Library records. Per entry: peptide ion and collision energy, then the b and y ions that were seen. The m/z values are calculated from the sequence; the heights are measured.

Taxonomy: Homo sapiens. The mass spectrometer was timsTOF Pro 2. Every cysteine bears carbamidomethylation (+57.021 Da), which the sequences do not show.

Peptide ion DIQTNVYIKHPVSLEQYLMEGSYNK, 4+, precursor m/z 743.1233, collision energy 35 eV
261.156 80 y2
357.177 45 b3
414.681 48 y7^2
424.219 50 y3
458.225 33 b4
471.223 58 y8^2
511.251 50 y4
538.293 60 b9^2
568.273 85 y5
572.267 15 b5
606.822 27 b10^2
671.336 41 b6
681.306 23 y11^2
697.315 62 y6
828.356 68 y7
834.399 53 b7
869.462 89 b15^2
933.491 99 b16^2
941.440 54 y8
947.483 25 b8
1015.023 100 b17^2
1071.565 13 b18^2
1075.578 31 b9
1104.503 30 y9
1199.609 38 y20^2
1212.637 10 b10
1232.562 42 y10

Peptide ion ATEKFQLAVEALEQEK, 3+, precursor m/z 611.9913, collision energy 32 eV
276.155 8 y2
353.182 100 b6^2
404.214 7 y3
430.230 21 b4
533.257 10 y4
559.298 31 b10^2
577.298 44 b5
629.338 7 y11^2
646.341 44 y5
705.357 22 b6
717.378 26 y6
846.420 7 y7
889.478 8 b8
945.489 8 y8
1016.526 8 y9

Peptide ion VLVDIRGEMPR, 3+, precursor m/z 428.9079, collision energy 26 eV
373.192 42 y6^2
403.212 24 y3
429.734 100 y7^2
487.248 65 y8^2
507.276 25 b9^2
536.782 67 y9^2
589.276 48 y5
593.324 26 y10^2

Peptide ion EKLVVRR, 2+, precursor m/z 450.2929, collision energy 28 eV
258.145 49 b2
331.220 60 y2
371.229 35 b3
430.288 100 y3
470.297 29 b4
529.357 26 y4
642.441 69 y5
725.467 59 b6

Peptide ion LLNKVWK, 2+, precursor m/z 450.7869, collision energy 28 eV
333.192 100 y2
432.261 77 y3
560.355 37 y4
568.382 44 b5
674.398 69 y5
787.482 40 y6

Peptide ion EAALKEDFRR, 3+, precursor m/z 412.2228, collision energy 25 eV
239.648 80 y3^2
361.683 100 y5^2
425.730 89 y6^2
478.288 30 y3
482.272 45 y7^2
517.791 80 y8^2
553.309 51 y9^2
593.315 30 y4
963.537 15 y7

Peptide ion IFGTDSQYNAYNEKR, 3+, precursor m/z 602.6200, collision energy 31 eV
303.214 47 y2
355.185 28 y5^2
447.725 100 y7^2
546.299 43 y4
593.286 26 y9^2
636.802 37 y10^2
694.315 51 y11^2
709.363 68 y5
773.350 37 y13^2
780.400 27 y6
846.884 51 y14^2
894.443 50 y7
1057.506 42 y8
1185.565 12 y9
1272.597 10 y10

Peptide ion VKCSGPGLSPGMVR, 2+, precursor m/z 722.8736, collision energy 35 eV
388.201 42 b3
462.249 12 y4
475.233 33 b4
532.255 32 b5
559.302 54 y5
629.308 31 b6
646.334 38 y6
759.418 100 y7
799.413 61 b8
886.445 12 b9
913.492 80 y9
970.514 76 y10
1057.546 31 y11
1217.577 14 y12

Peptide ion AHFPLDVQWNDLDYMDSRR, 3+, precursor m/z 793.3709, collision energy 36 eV
209.103 81 b2
356.172 90 b3
414.195 24 y6^2
453.224 12 b4
528.251 81 y8^2
566.309 12 b5
585.764 60 y9^2
662.309 43 b11^2
735.825 70 y11^2
799.854 28 y12^2
827.383 66 y6
849.389 34 y13^2
906.902 11 y14^2
908.462 12 b8
963.444 29 y15^2
1011.971 100 y16^2
1055.494 44 y8
1085.505 85 y17^2
1551.723 51 b13

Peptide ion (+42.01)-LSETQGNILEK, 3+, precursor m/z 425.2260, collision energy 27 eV
243.134 97 b2
276.155 62 y2
372.177 15 b3
389.239 72 y3
473.224 100 b4
502.324 65 y4